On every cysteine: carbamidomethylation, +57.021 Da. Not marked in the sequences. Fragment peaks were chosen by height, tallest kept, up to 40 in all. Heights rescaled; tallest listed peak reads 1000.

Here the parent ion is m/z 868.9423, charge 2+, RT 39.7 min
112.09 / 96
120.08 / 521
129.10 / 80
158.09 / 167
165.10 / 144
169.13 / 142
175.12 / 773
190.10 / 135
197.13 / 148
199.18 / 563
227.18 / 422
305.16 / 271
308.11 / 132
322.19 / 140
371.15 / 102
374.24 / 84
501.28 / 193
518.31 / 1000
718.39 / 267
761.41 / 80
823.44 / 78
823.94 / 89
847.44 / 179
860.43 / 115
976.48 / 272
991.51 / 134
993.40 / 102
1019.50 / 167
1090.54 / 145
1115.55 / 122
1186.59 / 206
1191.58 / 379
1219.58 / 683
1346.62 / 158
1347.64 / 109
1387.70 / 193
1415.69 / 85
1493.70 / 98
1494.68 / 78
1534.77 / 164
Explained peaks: y1+ 175.12, y2+ 322.19, y4+ 518.31, y6+ 718.39, y7+ 847.44, y8+ 976.48, b2+ 227.18, b3+ 374.24, b6+ 761.41, b8+ 1019.50, b9+ 1090.54, b10+ 1219.58, b12+ 1415.69, y1-NH3+ 158.09, y2-NH3+ 305.16, y4-NH3+ 501.28, y9-NH3+ 1115.55, y10-NH3+ 1186.59, y11-NH3+ 1346.62, y12-NH3+ 1493.70, a2+ 199.18, a8+ 991.51, a10+ 1191.58, a12+ 1387.70, precursor-NH3++ 860.43, internal PV-CO 169.13, internal PV 197.13, internal FC 308.11, imm. R-NH3 112.09, imm. F 120.08
Putative peptide: LLFCAREEAEPVFR (confidence 99%)
Modifications: only the fixed ones
Formula: C78H121N21O22S
Calculated monoisotopic mass: 1735.8716 Da
Precursor neutral mass: 1735.870 Da
Stretches of unproven order: C4-R6, P11-V12

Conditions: Fragmentation used: HCD. Source: synthetic peptides.